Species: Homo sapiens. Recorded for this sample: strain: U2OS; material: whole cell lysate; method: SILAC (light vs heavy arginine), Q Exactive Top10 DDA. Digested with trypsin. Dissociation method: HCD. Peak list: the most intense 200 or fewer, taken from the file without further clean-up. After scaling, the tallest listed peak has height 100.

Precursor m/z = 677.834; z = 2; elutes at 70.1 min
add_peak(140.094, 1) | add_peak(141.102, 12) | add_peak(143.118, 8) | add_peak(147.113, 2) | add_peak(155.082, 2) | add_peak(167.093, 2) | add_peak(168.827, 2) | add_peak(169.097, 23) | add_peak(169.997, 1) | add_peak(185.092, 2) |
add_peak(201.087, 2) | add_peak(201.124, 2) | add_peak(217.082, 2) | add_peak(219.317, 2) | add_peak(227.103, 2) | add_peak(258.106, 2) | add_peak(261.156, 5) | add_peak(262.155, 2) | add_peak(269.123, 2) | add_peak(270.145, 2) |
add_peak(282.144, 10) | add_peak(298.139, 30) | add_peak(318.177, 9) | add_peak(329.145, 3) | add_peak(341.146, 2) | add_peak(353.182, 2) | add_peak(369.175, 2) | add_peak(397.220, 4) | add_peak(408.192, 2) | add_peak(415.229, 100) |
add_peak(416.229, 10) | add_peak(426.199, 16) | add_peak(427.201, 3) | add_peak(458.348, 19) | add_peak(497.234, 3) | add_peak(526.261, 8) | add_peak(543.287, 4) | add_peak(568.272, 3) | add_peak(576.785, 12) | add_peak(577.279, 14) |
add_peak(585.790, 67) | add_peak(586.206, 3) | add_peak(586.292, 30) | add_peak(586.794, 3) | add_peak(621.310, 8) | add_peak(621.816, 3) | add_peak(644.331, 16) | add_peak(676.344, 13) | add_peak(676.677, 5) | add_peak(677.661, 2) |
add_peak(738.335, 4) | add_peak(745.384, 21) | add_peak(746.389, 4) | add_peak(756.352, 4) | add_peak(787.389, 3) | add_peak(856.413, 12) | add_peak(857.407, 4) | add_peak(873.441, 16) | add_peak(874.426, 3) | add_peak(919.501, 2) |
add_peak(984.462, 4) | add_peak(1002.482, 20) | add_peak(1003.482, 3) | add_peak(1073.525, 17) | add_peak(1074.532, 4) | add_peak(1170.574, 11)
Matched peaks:
y1: 147.113
y3: 261.156
y4: 318.177
y5: 415.229
y6: 543.287
y7: 644.331
y8: 745.384
y9: 873.441
y6-17: 526.261
y9-17: 856.413
y12-17^2: 576.785
internal-PGGG: 269.123
y5 iso1: 416.229
y8 iso1: 746.389
Proposed sequence: [Carbamyl]-AAPAQQTTQPGGGK, probability 0.90
PTMs: carbamylation on the N-terminus
Theoretical neutral mass: 1353.6637 Da
Bonds covered: 8 of 13
Species: Homo sapiens